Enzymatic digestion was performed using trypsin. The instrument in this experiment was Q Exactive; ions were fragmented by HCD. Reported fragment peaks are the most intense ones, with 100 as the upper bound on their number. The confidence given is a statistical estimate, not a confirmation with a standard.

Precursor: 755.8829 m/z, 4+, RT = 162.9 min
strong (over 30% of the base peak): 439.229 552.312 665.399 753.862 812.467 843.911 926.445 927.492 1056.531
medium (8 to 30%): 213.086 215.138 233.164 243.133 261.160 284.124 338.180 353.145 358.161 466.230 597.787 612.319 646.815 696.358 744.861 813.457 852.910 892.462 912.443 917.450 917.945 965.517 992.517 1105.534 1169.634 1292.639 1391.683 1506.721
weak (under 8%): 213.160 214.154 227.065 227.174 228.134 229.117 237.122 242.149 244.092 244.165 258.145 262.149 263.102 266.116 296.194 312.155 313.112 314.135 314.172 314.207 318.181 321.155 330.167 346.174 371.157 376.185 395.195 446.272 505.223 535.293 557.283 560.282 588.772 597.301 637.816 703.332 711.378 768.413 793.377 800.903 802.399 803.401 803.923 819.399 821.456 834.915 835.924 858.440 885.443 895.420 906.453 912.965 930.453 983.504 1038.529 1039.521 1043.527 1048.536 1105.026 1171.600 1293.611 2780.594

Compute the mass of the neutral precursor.
From (m/z − 1.00728) × 4 we get 3019.502 Da.

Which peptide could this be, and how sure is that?
1. LTM[Oxidation]HLVEEHSVVDPTFIEDFLLTYR, probability 99%

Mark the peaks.
552.312 = y4, 927.492 = y7, 1056.531 = y8, 753.862 = b13^2, 439.229 = y3, 665.399 = y5, 843.911 = b15-18^2, 812.467 = y6, 926.445 = b16^2, 233.164 = internal FI-28, 338.180 = y2, 1169.634 = y9, 1506.721 = b13, 852.910 = b15^2, 917.945 = b16-18^2+i, 696.358 = b12^2, 213.086 = internal DP, 917.450 = b16-18^2, 612.319 = b5, 1391.683 = b12, 744.861 = b13-18^2, 243.133 = internal IE, 646.815 = b11^2, 1292.639 = b11, 261.160 = internal FI, 215.138 = b2, 358.161 = internal VEE, 229.117 = internal VE, 637.816 = b11-18^2, 1039.521 = y8-17, 711.378 = b6, 227.174 = internal LL, 802.399 = b14^2, 1038.529 = y8-18, 703.332 = internal PTFIED, 263.102 = internal DF, 1105.026 = b19^2, 321.155 = y2-17, 793.377 = b14-18^2, 346.174 = internal PTF, 213.160 = internal LV, 535.293 = y4-17, 312.155 = internal VDP, 376.185 = internal DFL, 314.172 = internal VVD, 314.135 = internal DPT

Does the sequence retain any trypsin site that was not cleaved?
Zero missed sites.

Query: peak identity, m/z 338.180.
The ion at m/z 338.180 is y2, corresponding to the last 2 residues (YR), charge 1+.

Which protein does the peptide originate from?
Rap guanine nucleotide exchange factor 2 (Rapgef2, Q8CHG7), residues 279 to 303.

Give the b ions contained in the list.
b2, b5, b6, b11, b12, b13, b14, b15, b16 and b19.